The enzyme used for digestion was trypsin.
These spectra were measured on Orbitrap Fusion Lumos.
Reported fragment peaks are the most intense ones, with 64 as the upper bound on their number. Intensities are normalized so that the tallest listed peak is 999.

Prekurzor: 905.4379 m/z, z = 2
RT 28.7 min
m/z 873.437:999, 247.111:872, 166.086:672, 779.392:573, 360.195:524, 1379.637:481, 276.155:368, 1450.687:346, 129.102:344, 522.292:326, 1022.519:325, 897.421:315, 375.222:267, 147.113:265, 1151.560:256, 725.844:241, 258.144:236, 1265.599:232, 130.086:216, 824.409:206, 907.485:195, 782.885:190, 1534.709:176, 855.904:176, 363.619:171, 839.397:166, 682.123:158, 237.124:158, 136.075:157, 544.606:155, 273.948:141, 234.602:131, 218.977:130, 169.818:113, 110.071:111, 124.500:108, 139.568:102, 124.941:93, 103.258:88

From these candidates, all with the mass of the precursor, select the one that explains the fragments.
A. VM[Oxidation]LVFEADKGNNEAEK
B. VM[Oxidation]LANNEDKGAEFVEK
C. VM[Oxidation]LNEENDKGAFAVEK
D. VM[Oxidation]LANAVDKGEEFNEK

Option B. Looking at matched b and y ions, we get 8 for A, 16 for B, 9 for C and 10 for D.

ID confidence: almost certain
Peak identities:
129.102  y1-H2O
130.086  y1-NH3
147.113  y1
247.111  b2
258.144  y2-H2O
276.155  y2
360.195  b3
375.222  y3
522.292  y4
725.844  y13++
779.392  y7
855.904  y15++
873.437  precursor-CH4SO++
907.485  y8
1022.519  y9
1151.560  y10
1265.599  y11
1379.637  y12
1450.687  y13
1534.709  b14